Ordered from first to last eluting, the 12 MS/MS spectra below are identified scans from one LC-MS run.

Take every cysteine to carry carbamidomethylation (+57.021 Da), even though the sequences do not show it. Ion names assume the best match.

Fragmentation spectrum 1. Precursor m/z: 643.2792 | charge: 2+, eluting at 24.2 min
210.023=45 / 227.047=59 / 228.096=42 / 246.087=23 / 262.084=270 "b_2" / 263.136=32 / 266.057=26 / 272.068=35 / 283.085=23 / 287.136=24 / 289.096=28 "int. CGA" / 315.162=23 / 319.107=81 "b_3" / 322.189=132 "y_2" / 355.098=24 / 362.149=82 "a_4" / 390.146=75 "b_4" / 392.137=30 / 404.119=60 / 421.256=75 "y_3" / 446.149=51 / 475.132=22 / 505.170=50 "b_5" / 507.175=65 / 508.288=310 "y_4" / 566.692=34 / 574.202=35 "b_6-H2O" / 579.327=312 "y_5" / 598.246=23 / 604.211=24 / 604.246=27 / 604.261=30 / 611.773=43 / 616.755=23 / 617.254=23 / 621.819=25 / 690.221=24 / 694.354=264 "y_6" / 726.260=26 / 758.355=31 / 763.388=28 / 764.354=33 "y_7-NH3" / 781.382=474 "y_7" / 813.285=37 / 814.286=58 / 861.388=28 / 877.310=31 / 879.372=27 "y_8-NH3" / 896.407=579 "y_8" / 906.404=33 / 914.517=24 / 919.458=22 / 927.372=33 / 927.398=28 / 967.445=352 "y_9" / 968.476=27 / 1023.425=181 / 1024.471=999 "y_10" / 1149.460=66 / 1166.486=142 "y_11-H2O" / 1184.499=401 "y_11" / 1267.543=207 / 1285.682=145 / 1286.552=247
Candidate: TCGADSDASVFR
Estimated confidence: near certain

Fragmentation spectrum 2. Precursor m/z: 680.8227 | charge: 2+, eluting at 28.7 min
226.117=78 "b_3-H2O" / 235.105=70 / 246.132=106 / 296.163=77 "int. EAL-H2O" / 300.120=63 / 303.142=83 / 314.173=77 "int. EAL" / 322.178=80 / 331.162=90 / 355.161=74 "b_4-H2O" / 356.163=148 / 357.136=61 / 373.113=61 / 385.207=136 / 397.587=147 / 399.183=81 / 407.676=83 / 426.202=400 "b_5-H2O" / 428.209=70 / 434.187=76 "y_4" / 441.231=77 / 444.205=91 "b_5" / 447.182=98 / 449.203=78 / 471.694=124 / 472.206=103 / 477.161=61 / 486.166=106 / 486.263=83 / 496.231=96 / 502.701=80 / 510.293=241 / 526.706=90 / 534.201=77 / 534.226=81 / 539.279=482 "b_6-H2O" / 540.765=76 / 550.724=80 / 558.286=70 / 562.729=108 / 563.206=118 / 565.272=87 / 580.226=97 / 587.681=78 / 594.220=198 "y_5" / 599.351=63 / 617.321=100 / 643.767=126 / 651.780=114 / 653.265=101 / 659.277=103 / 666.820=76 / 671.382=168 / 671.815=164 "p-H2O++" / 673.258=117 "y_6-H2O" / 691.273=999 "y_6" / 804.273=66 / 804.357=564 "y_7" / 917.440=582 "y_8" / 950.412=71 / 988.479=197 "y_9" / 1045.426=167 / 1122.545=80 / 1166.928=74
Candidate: AATEALLPCDGDK
Estimated confidence: near certain

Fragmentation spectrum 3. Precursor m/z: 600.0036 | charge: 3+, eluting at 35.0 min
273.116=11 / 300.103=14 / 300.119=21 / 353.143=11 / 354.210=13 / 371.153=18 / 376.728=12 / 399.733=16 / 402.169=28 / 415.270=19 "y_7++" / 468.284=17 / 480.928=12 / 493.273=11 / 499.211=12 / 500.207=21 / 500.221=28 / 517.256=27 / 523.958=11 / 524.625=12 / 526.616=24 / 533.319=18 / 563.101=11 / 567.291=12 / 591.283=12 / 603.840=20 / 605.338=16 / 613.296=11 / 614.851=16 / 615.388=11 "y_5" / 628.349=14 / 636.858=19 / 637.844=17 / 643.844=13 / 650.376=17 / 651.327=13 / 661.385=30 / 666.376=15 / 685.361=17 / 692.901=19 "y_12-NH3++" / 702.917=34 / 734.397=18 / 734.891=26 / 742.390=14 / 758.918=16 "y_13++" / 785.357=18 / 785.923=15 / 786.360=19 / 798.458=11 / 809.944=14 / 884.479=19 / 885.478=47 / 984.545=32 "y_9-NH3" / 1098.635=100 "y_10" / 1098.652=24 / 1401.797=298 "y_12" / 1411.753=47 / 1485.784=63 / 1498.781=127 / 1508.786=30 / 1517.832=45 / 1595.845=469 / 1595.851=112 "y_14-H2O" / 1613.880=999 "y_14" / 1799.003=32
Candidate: AIPDFRPGDTLRVNVK
Estimated confidence: very likely

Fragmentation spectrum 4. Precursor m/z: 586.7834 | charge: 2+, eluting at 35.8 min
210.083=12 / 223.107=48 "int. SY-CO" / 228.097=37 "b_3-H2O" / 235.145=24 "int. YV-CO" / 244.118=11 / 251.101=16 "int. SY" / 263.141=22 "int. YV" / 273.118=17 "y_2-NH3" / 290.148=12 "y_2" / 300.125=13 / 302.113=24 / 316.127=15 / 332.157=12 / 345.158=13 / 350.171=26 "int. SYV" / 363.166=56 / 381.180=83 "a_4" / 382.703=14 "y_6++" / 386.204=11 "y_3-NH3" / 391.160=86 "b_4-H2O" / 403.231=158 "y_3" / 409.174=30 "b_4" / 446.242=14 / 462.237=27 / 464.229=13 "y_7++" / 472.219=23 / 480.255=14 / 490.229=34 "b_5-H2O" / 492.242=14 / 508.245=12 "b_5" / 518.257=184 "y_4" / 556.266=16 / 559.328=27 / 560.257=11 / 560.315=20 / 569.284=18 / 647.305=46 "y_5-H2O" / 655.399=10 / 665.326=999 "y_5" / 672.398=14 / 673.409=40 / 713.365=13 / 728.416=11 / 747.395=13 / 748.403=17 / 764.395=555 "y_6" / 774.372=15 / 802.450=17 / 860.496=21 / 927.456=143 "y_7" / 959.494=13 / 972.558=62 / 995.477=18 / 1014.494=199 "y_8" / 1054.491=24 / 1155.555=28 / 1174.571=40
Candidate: GTSYVFDLDR
Estimated confidence: near certain

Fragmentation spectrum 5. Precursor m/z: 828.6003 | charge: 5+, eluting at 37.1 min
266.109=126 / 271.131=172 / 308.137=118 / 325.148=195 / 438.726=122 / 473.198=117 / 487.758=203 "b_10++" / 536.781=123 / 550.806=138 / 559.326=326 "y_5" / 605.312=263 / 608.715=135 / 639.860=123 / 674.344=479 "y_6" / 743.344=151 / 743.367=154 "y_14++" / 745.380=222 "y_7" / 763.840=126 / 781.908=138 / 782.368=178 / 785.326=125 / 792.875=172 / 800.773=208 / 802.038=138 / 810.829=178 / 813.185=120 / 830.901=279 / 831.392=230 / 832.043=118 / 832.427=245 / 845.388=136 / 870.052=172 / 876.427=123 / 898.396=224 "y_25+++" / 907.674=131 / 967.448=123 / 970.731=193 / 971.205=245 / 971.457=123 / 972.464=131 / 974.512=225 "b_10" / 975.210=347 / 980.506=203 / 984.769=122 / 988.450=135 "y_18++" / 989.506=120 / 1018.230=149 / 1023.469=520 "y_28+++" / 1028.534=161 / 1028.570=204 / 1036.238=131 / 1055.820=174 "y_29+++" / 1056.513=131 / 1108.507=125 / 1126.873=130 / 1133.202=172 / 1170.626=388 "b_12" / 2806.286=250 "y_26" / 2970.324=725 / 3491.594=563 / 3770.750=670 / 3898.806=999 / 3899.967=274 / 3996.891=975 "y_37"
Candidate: AAVQAAHPEVPVYIYESSGHGFNNDGRPDSDLADAELAR
Estimated confidence: very likely

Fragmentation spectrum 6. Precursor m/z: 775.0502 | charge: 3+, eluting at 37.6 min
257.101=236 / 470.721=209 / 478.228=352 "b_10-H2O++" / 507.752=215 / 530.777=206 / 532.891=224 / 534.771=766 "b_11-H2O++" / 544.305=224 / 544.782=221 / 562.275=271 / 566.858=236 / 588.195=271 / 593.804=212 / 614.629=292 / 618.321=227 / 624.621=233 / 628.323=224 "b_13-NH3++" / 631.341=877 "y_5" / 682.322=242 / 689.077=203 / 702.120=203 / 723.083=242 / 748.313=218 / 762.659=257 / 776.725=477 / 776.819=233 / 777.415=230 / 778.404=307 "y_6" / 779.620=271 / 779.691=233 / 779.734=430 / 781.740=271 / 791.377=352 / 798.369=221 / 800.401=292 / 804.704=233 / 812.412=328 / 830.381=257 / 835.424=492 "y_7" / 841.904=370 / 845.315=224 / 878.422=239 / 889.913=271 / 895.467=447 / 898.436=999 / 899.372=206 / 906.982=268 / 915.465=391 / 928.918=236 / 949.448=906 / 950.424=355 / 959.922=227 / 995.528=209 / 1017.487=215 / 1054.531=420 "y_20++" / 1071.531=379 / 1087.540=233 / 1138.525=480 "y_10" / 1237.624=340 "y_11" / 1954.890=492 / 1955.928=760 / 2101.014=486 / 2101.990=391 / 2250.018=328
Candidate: KSASPNGTETLVSTDGFDVELR
Estimated confidence: very likely

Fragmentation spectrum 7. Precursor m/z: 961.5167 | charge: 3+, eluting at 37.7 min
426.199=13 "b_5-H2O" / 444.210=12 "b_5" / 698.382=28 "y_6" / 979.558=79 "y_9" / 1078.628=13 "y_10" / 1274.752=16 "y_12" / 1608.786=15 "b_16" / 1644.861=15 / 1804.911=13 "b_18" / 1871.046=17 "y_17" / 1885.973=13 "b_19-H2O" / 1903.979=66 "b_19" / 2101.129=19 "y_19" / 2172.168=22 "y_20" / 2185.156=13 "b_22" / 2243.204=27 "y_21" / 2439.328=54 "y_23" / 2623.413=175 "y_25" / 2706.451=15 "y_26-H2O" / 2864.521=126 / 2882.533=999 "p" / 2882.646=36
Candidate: TGTPSPVAATEPVRDEPVVPAIPETPVR
Estimated confidence: very likely

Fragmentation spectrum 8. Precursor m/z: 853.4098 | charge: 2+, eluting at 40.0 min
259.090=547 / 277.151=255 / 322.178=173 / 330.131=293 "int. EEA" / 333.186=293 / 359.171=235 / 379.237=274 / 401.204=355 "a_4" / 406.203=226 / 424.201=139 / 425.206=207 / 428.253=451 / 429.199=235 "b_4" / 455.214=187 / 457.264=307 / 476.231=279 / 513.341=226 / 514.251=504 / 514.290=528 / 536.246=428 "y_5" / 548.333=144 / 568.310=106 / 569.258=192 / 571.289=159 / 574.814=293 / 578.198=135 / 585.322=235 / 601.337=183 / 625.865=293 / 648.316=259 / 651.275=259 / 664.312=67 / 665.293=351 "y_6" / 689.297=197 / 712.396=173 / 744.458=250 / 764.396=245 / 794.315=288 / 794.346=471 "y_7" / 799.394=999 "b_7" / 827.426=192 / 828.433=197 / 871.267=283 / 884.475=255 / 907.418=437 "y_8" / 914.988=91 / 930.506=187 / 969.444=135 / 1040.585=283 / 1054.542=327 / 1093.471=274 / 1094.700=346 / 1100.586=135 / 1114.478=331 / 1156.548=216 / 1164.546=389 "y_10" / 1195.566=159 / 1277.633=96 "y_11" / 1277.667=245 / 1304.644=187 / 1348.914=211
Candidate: VEEALAWIEESCAAK
Estimated confidence: very likely

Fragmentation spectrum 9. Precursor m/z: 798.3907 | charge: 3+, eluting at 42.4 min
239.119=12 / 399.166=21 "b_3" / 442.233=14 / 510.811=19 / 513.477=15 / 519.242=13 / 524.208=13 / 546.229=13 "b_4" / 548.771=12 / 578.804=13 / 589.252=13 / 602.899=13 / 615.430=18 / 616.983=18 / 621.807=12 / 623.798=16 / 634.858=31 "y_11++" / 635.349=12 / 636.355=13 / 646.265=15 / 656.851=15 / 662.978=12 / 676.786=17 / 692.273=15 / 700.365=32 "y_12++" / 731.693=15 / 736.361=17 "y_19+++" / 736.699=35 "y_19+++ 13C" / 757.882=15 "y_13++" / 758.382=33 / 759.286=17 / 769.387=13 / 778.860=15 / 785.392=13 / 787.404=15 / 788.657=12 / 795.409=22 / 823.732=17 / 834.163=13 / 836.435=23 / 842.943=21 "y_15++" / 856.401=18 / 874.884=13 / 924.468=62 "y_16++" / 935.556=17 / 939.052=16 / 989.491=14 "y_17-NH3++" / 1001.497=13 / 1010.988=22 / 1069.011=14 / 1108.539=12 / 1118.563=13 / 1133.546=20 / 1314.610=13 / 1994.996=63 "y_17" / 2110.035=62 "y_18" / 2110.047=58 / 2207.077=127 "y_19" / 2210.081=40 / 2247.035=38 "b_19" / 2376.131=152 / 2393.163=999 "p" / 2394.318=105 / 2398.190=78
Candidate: WPDFYGIDMPEREQLLAANK
Estimated confidence: very likely

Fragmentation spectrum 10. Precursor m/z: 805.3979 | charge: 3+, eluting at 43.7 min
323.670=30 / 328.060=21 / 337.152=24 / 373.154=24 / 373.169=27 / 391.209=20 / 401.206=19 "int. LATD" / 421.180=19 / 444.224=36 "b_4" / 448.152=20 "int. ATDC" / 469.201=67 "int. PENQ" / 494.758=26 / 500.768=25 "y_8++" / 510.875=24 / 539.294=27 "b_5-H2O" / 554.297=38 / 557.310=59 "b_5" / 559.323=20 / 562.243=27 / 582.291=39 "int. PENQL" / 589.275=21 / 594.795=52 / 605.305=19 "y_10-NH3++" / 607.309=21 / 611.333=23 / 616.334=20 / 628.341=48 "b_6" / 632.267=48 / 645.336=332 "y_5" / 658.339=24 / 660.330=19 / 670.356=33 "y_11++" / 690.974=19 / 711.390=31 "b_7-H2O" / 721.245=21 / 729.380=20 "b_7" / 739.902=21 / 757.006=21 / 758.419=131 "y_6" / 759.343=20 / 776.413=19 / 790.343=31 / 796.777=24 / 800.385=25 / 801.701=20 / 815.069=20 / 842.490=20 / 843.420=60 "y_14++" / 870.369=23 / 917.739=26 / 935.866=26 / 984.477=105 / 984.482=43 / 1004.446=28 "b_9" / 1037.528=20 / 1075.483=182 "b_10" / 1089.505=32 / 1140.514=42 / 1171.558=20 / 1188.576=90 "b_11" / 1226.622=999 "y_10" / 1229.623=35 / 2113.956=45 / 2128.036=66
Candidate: VWSALATDCALPENQLPMELR
Estimated confidence: near certain

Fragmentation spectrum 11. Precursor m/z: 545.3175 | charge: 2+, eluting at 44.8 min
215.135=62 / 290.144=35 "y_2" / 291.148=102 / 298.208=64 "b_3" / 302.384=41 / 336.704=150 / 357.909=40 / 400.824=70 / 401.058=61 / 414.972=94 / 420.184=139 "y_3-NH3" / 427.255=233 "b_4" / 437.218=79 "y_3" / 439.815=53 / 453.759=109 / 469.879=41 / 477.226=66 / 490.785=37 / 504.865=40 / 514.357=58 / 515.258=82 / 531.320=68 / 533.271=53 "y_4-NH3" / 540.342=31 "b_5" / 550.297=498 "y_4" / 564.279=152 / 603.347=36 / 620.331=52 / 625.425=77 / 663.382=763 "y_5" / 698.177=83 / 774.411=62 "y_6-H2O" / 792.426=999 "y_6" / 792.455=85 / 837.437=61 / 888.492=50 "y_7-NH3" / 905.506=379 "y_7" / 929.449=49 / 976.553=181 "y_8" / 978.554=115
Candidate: LALELIFDR
Estimated confidence: near certain

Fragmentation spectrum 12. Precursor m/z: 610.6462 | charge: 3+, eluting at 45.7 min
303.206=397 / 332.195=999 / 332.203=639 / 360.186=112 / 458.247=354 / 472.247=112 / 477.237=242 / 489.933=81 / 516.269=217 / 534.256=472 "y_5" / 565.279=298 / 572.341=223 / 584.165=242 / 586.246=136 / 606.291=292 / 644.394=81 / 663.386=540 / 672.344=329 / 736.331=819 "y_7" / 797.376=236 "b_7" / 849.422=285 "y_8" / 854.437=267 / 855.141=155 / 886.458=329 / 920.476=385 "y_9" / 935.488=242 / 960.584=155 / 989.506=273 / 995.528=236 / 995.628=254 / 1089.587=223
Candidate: IVPDDWALALMASQGSR
Estimated confidence: very likely

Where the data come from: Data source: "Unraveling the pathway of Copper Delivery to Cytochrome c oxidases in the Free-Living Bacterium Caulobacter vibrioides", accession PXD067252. The biological source of the sample is Caulobacter vibrioides NA1000. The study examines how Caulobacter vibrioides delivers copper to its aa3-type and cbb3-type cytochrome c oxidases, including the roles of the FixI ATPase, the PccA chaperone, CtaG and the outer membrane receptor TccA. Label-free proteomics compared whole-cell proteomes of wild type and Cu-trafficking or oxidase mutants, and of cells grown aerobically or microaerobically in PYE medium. Recorded for this sample: strain: NA1000; material: whole cells. Protease for the digest: trypsin. Recorded on timsTOF Pro.